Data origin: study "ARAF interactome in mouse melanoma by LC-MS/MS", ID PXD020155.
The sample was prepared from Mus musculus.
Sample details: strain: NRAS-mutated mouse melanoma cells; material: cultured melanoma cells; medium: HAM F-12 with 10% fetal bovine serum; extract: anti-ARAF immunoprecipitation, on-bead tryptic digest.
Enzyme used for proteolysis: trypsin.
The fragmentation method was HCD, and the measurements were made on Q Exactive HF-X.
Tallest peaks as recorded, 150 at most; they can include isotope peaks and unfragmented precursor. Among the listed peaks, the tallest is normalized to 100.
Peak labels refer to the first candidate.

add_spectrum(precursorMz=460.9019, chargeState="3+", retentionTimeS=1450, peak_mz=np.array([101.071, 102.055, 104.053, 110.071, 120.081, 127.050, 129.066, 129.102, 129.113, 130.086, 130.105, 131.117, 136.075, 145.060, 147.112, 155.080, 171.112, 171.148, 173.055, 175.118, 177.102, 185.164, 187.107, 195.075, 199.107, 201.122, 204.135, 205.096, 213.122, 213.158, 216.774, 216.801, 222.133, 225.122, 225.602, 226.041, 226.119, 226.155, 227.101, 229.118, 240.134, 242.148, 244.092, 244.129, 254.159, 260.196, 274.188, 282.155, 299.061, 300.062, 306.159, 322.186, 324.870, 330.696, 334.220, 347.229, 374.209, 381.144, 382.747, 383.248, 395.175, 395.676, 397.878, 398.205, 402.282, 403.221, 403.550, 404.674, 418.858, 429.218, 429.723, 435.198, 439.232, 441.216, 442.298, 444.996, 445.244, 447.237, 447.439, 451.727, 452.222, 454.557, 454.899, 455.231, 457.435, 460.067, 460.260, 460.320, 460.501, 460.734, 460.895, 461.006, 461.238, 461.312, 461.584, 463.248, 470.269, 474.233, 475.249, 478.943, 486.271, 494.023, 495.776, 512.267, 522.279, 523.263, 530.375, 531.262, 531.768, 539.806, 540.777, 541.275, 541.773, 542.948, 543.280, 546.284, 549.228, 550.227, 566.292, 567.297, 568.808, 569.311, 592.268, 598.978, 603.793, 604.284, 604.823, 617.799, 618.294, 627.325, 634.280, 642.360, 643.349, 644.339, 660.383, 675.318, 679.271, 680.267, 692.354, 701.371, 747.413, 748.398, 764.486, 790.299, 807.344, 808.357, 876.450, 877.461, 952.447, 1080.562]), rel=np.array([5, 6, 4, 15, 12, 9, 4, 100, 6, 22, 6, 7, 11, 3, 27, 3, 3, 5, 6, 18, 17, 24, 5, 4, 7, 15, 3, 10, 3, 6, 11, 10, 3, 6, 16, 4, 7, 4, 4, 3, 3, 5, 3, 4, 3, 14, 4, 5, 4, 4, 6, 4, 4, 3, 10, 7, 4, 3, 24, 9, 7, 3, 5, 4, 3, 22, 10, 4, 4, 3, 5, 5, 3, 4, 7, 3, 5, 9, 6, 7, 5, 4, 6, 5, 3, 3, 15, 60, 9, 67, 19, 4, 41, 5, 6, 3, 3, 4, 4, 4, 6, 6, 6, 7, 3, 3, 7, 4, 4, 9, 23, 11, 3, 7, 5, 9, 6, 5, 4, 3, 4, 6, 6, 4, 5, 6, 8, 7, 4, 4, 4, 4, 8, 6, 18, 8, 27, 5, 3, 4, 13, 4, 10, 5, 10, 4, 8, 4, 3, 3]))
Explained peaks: 147.112 y1, 660.383 y5, 330.696 y5(2+), 747.413 y6, 374.209 y6(2+), 876.450 y7, 512.267 y8(2+), 540.777 y9(2+), 604.823 y10(2+), 403.550 y10(3+), 173.055 b2, 634.280 b6, 617.799 b11(2+), 129.102 y1-H2O, 130.086 y1-NH3, 643.349 y5-NH3, 322.186 y5-NH3(2+), 429.723 y7-H2O(2+), 531.768 y9-H2O(2+), 145.060 a2, 454.899 prec-H2O(3+), 102.055 imm. E, 120.081 imm. F, 129.113 imm. R, 136.075 imm. Y, 130.105 y1-H2O isotope, 455.231 prec-H2O(3+) isotope, 541.275 y9(2+) isotope, 541.773 y9(2+) 2nd isotope, 877.461 y7 isotope
Potential peptides:
- GDKGFESPRPYK (confidence 0.99)
Mods: none
Molecular formula: C62H93N17O19
Calculated mass: 1379.6834 Da
Precursor error: +0.4 ppm
Matched intensity: 28%
From protein: Transcription initiation factor TFIID subunit 2 (Taf2, Q8C176)
Location: 6-17
Protein's organism: Mus musculus